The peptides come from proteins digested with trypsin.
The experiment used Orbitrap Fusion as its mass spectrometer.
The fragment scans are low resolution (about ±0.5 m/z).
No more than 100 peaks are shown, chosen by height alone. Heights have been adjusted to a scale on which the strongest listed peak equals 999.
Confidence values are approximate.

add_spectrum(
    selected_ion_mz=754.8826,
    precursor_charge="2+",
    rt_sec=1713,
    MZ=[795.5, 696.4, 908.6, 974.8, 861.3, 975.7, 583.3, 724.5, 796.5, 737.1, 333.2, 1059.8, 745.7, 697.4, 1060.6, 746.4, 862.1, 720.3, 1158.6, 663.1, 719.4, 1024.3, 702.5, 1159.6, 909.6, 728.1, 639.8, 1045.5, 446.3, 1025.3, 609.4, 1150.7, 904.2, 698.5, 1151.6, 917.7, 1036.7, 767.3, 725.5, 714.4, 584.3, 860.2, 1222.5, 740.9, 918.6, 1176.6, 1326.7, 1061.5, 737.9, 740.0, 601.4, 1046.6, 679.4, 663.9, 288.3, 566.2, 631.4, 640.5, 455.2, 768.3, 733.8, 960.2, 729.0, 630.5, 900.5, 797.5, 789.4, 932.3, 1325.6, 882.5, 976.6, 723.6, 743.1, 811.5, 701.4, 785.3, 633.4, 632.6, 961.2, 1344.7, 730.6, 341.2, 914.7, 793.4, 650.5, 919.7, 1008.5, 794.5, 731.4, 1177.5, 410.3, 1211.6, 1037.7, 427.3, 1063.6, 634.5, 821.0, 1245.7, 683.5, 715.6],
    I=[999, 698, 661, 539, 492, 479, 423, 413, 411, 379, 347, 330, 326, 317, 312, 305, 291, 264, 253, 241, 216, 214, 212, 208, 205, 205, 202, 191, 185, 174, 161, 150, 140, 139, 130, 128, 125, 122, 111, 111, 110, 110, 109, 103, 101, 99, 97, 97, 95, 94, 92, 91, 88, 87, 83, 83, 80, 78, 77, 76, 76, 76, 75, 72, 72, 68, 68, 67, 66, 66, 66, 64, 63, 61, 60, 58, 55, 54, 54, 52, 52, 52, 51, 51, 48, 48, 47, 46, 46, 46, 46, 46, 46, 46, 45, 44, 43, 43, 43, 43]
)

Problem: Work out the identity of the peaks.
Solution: 333.2 (y3); 341.2 (b3-H2O); 446.3 (y4); 455.2 (b4-H2O); 583.3 (b5-H2O); 601.4 (b5); 609.4 (y5); 696.4 (b6-H2O); 697.4 (b6-H2O 13C); 714.4 (b6); 715.6 (b6 13C); 724.5 (y6); 725.5 (y6 13C); 745.7 (parent-H2O++); 767.3 (b7-H2O); 785.3 (b7); 795.5 (y7); 796.5 (y7 13C); 882.5 (b8-H2O); 900.5 (b8); 908.6 (y8); 909.6 (y8 13C); 1036.7 (y9); 1037.7 (y9 13C); 1045.5 (b9-H2O); 1046.6 (b9-H2O 13C); 1063.6 (b9); 1150.7 (y10); 1151.6 (y10 13C); 1158.6 (b10-H2O); 1176.6 (b10); 1177.5 (b10 13C); 1245.7 (b11-H2O); 1344.7 (b12-H2O)

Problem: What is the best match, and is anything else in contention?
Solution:
#1 ETQNQIADYLSVK, probability 0.99

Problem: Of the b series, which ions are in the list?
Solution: b5, b6, b7, b8, b9 and b10.